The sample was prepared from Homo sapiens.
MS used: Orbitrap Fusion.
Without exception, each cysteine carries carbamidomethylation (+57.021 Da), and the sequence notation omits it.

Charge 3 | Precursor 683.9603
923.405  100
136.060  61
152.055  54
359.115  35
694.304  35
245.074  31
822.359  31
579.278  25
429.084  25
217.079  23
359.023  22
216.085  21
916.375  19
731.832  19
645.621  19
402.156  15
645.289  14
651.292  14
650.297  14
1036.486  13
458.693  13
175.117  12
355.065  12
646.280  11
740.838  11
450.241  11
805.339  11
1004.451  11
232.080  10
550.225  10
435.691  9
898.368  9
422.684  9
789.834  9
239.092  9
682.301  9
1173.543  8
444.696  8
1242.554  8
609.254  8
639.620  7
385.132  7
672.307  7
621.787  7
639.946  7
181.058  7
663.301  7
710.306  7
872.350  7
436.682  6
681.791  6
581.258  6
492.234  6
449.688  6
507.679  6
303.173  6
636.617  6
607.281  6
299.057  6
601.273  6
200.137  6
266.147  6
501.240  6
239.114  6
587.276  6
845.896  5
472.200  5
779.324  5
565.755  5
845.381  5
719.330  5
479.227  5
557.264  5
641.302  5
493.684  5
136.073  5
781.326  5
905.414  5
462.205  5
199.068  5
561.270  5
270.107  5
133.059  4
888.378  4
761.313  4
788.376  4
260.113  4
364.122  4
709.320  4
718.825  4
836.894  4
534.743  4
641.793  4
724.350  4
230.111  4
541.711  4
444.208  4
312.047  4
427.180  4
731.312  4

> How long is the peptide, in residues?
It has 16 residues.

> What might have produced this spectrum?
  DENIHTS[Phospho]HITQDEFQR (prob. 98%)

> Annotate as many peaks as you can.
175.117 -> y_1+ | 217.079 -> a_2+ | 230.111 -> TQ internal | 239.114 -> HT internal | 245.074 -> b_2+ | 303.173 -> y_2+ | 359.115 -> b_3+ | 444.208 -> a_4+ | 450.241 -> y_3+ | 458.693 -> b_8-H3PO4++ | 462.205 -> y_7++ | 472.200 -> b_4+ | 507.679 -> b_8++ | 561.270 -> y_4-H2O+ | 565.755 -> b_10-H3PO4++ | 579.278 -> y_4+ | 581.258 -> a_5+ | 587.276 -> y_9++ | 609.254 -> b_5+ | 621.787 -> y_10-H3PO4++ | 651.292 -> prec-H3PO4+++ | 672.307 -> y_11-H3PO4++ | 682.301 -> a_6+ | 694.304 -> y_5+ | 710.306 -> b_6+ | 740.838 -> y_12-H3PO4++ | 779.324 -> b_7-H3PO4+ | 781.326 -> y_12-NH3++ | 789.834 -> y_12++ | 805.339 -> y_6-NH3+ | 822.359 -> y_6+ | 916.375 -> b_8-H3PO4+ | 923.405 -> y_7+ | 1036.486 -> y_8+ | 1173.543 -> y_9+ | 1242.554 -> y_10-H3PO4+

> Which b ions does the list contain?
b2, b3, b4, b5, b6 and b8.

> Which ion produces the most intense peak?
m/z 923.405 corresponds to y_7+, i.e. the last 7 residues (TQDEFQR), charge 1+.

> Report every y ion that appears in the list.
y1, y2, y3, y4, y5, y6, y7, y8, y9 and y12.